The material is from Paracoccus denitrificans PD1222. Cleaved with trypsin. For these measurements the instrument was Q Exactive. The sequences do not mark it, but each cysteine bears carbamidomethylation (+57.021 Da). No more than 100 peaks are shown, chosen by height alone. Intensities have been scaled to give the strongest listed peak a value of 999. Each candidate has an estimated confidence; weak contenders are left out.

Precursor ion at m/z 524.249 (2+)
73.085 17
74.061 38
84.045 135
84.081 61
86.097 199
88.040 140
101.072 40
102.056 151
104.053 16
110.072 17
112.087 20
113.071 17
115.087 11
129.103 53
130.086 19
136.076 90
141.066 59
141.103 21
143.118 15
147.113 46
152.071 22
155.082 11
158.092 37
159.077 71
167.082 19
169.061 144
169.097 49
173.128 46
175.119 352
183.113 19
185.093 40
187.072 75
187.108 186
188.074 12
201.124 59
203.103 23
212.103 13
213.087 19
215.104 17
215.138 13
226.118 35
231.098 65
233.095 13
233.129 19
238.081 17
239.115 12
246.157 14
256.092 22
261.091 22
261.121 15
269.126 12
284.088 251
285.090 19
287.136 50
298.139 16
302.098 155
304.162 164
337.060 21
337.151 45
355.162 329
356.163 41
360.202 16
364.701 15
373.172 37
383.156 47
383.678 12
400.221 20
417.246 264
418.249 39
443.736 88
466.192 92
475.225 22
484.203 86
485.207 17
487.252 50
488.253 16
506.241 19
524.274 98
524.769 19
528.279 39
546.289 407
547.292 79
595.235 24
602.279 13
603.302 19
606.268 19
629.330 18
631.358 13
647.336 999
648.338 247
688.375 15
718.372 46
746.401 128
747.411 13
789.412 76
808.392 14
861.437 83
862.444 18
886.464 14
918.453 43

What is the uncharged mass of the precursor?
A neutral mass of 1046.483 Da follows from (m/z − 1.00728) × 2.

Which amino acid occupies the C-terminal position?
Arginine, R.

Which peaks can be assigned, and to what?
immonium T (74.061), immonium E-H2O (84.045), immonium L/I (86.097), immonium D (88.040), a1 (102.056), immonium R-NH3 (112.087), y1-NH3 (158.092), a2 (159.077), b2-H2O (169.061), int. VT-CO (173.128), y1 (175.119), int. VT-H2O (183.113), b2 (187.072), int. DV-CO (187.108), b2 13C (188.074), int. VT (201.124), int. TE-CO (203.103), int. TE-H2O (213.087), int. DV (215.104), int. TE (231.098), b3-H2O (284.088), b3-H2O 13C (285.090), y2-NH3 (287.136), b3 (302.098), y2 (304.162), y6-H2O(2+) (364.701), int. GDVT (373.172), b4-H2O (383.156), y3-NH3 (400.221), y3 (417.246), y3 13C (418.249), b5-H2O (484.203), b5-H2O 13C (485.207), y4-H2O (528.279), y4 (546.289), y4 13C (547.292), y5-H2O (629.330), y5 (647.336), y5 13C (648.338), y6 (746.401), y6 13C (747.411), y7 (861.437), y7 13C (862.444), y8 (918.453)

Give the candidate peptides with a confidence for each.
#1 EGDVTEIER	99%

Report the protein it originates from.
Outer membrane protein assembly factor BamA (bamA, A1B971), residues 177 to 185.

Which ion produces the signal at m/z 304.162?
That peak, m/z 304.162, is y2: the last 2 residues (ER), charge 1+.

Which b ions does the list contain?
b2 and b3.